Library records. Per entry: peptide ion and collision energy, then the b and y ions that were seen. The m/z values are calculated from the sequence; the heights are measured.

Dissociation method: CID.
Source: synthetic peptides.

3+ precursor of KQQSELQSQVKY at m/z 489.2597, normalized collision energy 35
> 155.59/0.01 y(2)(2+)
> 182.08/0.15 y(1)
> 193.11/0.01 b(3)(2+)
> 205.13/0.01 y(3)(2+)
> 236.63/0.01 b(4)(2+)
> 257.16/0.01 b(2)
> 269.16/0.02 y(4)(2+)
> 301.15/0.01 b(5)(2+)
> 310.18/0.07 y(2)
> 312.67/0.02 y(5)(2+)
> 357.69/0.03 b(6)(2+)
> 376.70/0.03 y(6)(2+)
> 385.22/0.01 b(3)
> 409.24/0.04 y(3)
> 421.72/0.09 b(7)(2+)
> 433.24/0.03 y(7)(2+)
> 465.24/0.02 b(8)(2+)
> 472.25/0.02 b(4)
> 529.27/0.05 b(9)(2+)
> 537.30/0.04 y(4)
> 541.28/0.01 y(9)(2+)
> 578.80/0.09 b(10)(2+)
> 601.29/0.08 b(5)
> 605.31/0.01 y(10)(2+)
> 624.34/0.11 y(5)
> 642.85/1.00 b(11)(2+)
> 669.34/0.02 y(11)(2+)
> 714.38/0.04 b(6)
> 752.39/0.04 y(6)
> 842.44/0.02 b(7)
> 865.48/0.01 y(7)
> 929.47/0.01 b(8)
> 994.52/0.01 y(8)
> 1057.53/0.01 b(9)
> 1156.60/0.04 b(10)

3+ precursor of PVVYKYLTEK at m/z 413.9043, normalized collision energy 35
> 147.11/0.03 y(1)
> 189.11/0.01 y(3)(2+)
> 197.13/0.14 b(2)
> 245.65/0.01 y(4)(2+)
> 276.16/0.02 y(2)
> 294.18/0.03 b(5)(2+)
> 296.20/0.07 b(3)
> 327.18/0.13 y(5)(2+)
> 375.71/0.11 b(6)(2+)
> 377.20/0.16 y(3)
> 391.23/0.05 y(6)(2+)
> 432.25/0.05 b(7)(2+)
> 459.26/0.05 b(4)
> 472.76/0.09 y(7)(2+)
> 482.78/0.01 b(8)(2+)
> 490.29/0.18 y(4)
> 522.29/1.00 y(8)(2+)
> 547.30/0.05 b(9)(2+)
> 571.83/0.33 y(9)(2+)
> 587.36/0.06 b(5)
> 653.35/0.16 y(5)
> 750.42/0.01 b(6)
> 781.45/0.05 y(6)
> 863.50/0.01 b(7)
> 944.51/0.02 y(7)
> 964.55/0.01 b(8)

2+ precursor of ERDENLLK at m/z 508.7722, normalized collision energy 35
> 147.11/0.06 y(1)
> 244.17/0.02 y(4)(2+)
> 260.20/0.13 y(2)
> 286.15/0.07 b(2)
> 322.64/0.01 b(5)(2+)
> 366.20/0.03 y(6)(2+)
> 373.28/0.05 y(3)
> 379.18/0.07 b(6)(2+)
> 401.18/0.23 b(3)
> 435.72/0.06 b(7)(2+)
> 444.25/0.80 y(7)(2+)
> 487.32/0.15 y(4)
> 530.22/0.12 b(4)
> 616.37/0.20 y(5)
> 644.26/0.14 b(5)
> 731.39/0.14 y(6)
> 757.35/0.73 b(6)
> 870.43/1.00 b(7)
> 887.49/0.01 y(7)

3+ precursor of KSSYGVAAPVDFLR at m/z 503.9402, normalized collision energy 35
> 175.12/0.01 y(1)
> 216.13/0.01 b(2)
> 218.14/0.01 y(3)(2+)
> 262.13/0.01 b(5)(2+)
> 275.65/0.01 y(4)(2+)
> 288.20/0.01 y(2)
> 303.17/0.01 b(3)
> 311.66/0.02 b(6)(2+)
> 325.19/0.01 y(5)(2+)
> 347.18/0.18 b(7)(2+)
> 373.71/1.00 y(6)(2+)
> 382.70/0.45 b(8)(2+)
> 409.23/0.17 y(7)(2+)
> 431.23/0.07 b(9)(2+)
> 435.27/0.03 y(3)
> 444.75/0.05 y(8)(2+)
> 466.23/0.02 b(4)
> 480.76/0.08 b(10)(2+)
> 494.28/0.04 y(9)(2+)
> 523.25/0.02 b(5)
> 538.27/0.03 b(11)(2+)
> 550.30/0.15 y(4)
> 604.33/0.01 y(11)(2+)
> 611.81/0.02 b(12)(2+)
> 622.32/0.11 b(6)
> 647.84/0.01 y(12)(2+)
> 649.37/0.07 y(5)
> 668.35/0.02 b(13)(2+)
> 691.36/0.01 y(13)(2+)
> 693.36/0.25 b(7)
> 746.42/0.67 y(6)
> 764.39/0.44 b(8)
> 817.46/0.04 y(7)
> 861.45/0.01 b(9)
> 888.49/0.01 y(8)
> 960.51/0.01 b(10)
> 1075.54/0.01 b(11)
> 1207.65/0.01 y(11)

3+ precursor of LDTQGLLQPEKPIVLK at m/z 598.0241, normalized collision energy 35
> 180.14/0.01 y(3)(2+)
> 229.12/0.06 b(2)
> 260.20/0.01 y(2)
> 285.20/0.01 y(5)(2+)
> 330.17/0.03 b(3)
> 349.25/0.01 y(6)(2+)
> 359.27/0.01 y(3)
> 458.22/0.03 b(4)
> 462.30/0.10 y(8)(2+)
> 472.35/0.01 y(4)
> 526.33/0.08 y(9)(2+)
> 569.40/0.03 y(5)
> 582.87/0.15 y(10)(2+)
> 612.34/0.01 b(11)(2+)
> 628.33/0.03 b(6)
> 639.41/0.09 y(11)(2+)
> 667.92/1.00 y(12)(2+)
> 697.50/0.02 y(6)
> 717.40/0.01 b(13)(2+)
> 731.95/0.26 y(13)(2+)
> 741.41/0.02 b(7)
> 766.94/0.01 b(14)(2+)
> 782.48/0.91 y(14)(2+)
> 823.48/0.02 b(15)(2+)
> 826.54/0.01 y(7)
> 839.99/0.22 y(15)(2+)
> 869.47/0.02 b(8)
> 923.59/0.06 y(8)
> 1051.65/0.01 y(9)
> 1095.57/0.01 b(10)
> 1164.74/0.01 y(10)
> 1223.66/0.01 b(11)
> 1334.84/0.01 y(12)
> 1532.87/0.01 b(14)

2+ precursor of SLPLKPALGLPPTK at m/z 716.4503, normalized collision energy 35
> 201.12/0.01 b(2)
> 248.16/0.01 y(2)
> 298.18/0.02 b(3)
> 345.21/0.02 y(3)
> 354.23/0.01 b(7)(2+)
> 363.23/0.01 y(7)(2+)
> 411.26/0.02 b(4)
> 439.28/0.01 b(9)(2+)
> 442.27/0.20 y(4)
> 447.28/0.21 y(9)(2+)
> 495.82/0.01 b(10)(2+)
> 511.32/0.09 y(10)(2+)
> 539.36/0.07 b(5)
> 544.35/0.02 b(11)(2+)
> 555.35/0.01 y(5)
> 567.87/0.01 y(11)(2+)
> 592.87/0.01 b(12)(2+)
> 612.37/0.04 y(6)
> 616.39/1.00 y(12)(2+)
> 636.41/0.01 b(6)
> 643.40/0.02 b(13)(2+)
> 707.45/0.29 b(7)
> 725.46/0.01 y(7)
> 796.49/0.02 y(8)
> 820.53/0.01 b(8)
> 877.55/0.01 b(9)
> 893.55/0.79 y(9)
> 990.63/0.09 b(10)
> 1021.64/0.07 y(10)
> 1087.69/0.01 b(11)
> 1134.72/0.02 y(11)
> 1184.74/0.01 b(12)
> 1231.78/0.06 y(12)
> 1285.79/0.01 b(13)